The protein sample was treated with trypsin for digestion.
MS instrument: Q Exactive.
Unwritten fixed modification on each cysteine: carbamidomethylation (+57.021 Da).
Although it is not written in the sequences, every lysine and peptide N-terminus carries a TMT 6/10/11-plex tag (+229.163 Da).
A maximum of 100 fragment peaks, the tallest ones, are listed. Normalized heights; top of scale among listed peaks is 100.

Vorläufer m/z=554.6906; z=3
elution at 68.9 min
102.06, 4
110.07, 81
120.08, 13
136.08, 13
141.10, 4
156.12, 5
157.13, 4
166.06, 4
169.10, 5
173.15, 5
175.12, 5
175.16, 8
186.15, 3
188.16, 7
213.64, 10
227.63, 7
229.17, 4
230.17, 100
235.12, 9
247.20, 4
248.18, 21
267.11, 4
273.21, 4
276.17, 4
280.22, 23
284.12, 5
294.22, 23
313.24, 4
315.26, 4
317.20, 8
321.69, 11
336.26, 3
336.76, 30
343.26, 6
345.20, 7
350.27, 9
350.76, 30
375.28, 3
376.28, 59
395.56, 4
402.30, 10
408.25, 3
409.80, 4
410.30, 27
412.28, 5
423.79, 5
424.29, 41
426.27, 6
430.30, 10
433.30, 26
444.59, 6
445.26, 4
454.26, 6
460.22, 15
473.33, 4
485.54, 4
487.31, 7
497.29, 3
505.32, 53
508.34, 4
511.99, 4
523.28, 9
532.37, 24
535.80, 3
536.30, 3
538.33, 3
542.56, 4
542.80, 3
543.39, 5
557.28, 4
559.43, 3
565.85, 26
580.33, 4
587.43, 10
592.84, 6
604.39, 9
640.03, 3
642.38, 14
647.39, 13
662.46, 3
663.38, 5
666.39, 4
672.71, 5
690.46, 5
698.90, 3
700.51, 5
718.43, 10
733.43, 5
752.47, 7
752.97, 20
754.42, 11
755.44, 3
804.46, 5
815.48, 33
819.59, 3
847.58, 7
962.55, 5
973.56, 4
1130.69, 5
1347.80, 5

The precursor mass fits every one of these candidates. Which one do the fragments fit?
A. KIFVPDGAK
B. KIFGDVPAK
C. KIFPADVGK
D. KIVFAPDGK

Selected: C, KIFPADVGK. Matched fragment ions of the b and y series: 10 for A, 10 for B, 17 for C and 7 for D.

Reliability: confident, 99%
Ion assignments: y1+ +K (376.28) | y2+ +G (433.30) | y3+ +V (532.37) | y4+ +D (647.39) | y5+ +A (718.43) | y6+ +P (815.48) | y6++ (408.25) | y7+ +F (962.55) | b1+ +K (587.43) | b1++ (294.22) | b2+ +I (700.51) | b2++ (350.76) | b3+ +F (847.58) | b3++ (424.29) | b5++ +PA (508.34) | b6+ +D (1130.69) | b6++ (565.85) | a1+ (559.43) | a3+ (819.59) | internal-PAD (284.12) | immonium F (120.08) | whole tag (230.17)